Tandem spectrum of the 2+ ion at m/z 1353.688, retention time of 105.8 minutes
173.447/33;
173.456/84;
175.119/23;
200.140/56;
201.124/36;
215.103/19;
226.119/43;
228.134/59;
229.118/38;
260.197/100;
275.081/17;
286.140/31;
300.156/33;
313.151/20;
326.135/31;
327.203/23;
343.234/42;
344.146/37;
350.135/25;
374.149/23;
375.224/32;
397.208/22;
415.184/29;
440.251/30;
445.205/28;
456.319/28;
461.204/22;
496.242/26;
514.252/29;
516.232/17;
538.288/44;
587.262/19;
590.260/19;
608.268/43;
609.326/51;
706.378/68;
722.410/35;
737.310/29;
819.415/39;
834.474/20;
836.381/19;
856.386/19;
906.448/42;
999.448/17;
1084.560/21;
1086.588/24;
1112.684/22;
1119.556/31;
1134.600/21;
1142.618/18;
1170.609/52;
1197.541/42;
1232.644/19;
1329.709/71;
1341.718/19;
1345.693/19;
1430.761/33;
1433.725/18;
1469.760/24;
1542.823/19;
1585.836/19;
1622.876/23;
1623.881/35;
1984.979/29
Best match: NIVEETNRTIGLETGELDIAYDIK, fairly confident
Molecular formula: C117H192N30O43 | Explained intensity: 31% | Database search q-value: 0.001 | Precursor neutral mass: 2705.361 Da
Explained peaks: 200.140 a2; 228.134 b2; 260.197 y2; 300.156 GLE internal; 327.203 b3; 350.135 AYD internal; 375.224 y3; 415.184 GELD internal; 538.288 y4; 609.326 y5; 722.410 y6; 1119.556 y10-NH3; 1142.618 a10; 1170.609 b10; 1469.760 b13; 1984.979 b18

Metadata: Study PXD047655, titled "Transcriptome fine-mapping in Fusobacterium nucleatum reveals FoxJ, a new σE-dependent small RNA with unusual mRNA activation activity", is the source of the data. The specimen is from Fusobacterium nucleatum subsp. nucleatum ATCC 23726. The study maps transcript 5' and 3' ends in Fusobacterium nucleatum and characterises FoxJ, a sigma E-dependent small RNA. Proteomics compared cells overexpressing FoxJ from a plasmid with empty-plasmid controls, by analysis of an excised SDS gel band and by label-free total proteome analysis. Sample conditions: strain: ATCC 23726; material: cells; genome: NZ_CP028109.1. Protease used: trypsin. Tandem mass spectra were obtained on Orbitrap Fusion by means of HCD fragmentation.